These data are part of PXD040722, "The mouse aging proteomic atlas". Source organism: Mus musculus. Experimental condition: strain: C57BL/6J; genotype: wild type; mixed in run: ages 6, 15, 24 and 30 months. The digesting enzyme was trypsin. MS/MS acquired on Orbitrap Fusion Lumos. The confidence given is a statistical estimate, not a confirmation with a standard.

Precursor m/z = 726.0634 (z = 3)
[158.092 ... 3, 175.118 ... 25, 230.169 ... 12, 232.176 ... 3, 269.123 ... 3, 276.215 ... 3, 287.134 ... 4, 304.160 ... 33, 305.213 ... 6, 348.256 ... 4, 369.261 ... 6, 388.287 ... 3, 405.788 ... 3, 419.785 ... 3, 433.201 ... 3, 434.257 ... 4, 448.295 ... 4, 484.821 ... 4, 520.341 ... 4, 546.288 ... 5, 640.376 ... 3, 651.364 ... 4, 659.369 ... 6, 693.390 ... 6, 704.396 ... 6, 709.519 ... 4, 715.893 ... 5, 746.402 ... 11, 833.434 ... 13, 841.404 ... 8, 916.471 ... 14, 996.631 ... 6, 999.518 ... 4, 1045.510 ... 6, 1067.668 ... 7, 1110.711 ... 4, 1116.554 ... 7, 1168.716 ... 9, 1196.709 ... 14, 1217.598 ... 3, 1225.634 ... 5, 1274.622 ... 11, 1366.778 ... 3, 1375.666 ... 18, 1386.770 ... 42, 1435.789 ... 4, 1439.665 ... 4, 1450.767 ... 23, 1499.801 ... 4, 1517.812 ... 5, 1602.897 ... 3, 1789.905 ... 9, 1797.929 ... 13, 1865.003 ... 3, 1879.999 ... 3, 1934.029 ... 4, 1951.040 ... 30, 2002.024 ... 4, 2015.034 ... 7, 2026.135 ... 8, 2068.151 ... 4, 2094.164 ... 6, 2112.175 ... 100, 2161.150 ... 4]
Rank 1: (tmtpro)-K(tmtpro)TGTAEM(ox)SSILEER
How sure: 0.99
Competing matches: none
Mods: a TMTpro tag on the N-terminus, a TMTpro tag on K1 and oxidation on M7; Chemical formula: C79[13C]14H160N20[15N]4O32S; Calculated monoisotopic mass: 2175.1702 Da; Precursor mass error: -0.9 ppm; Cleavages seen: 13 of 13; Source protein: ATP synthase F(1) complex subunit alpha, mitochondrial (Atp5f1a, Q03265); Protein positions: 45-58; Observed mass: 2175.168 Da
Assigned peaks: 304.160 y(2), 175.118 y(1), 1375.666 y(13)-64, 916.471 y(8)-64, 1196.709 b(6), 833.434 y(7), 746.402 y(6), 1274.622 y(12)-64, 1168.716 a(6), 1116.554 y(10)-64, 1067.668 b(5), 659.369 y(5), 1045.510 y(9)-64, 305.213 tag ion, 996.631 b(4), 369.261 b(1)^2+, 546.288 y(4), 1517.812 b(9), 715.893 b(8)^2+, 287.134 y(2)-17, 448.295 b(3)^2+, 709.519 a(1), 1439.665 y(13), 1499.801 b(9)-18, 158.092 y(1)-17, 1217.598 y(11)-64, 419.785 b(2)^2+, 1366.778 b(8)-64, 433.201 y(3)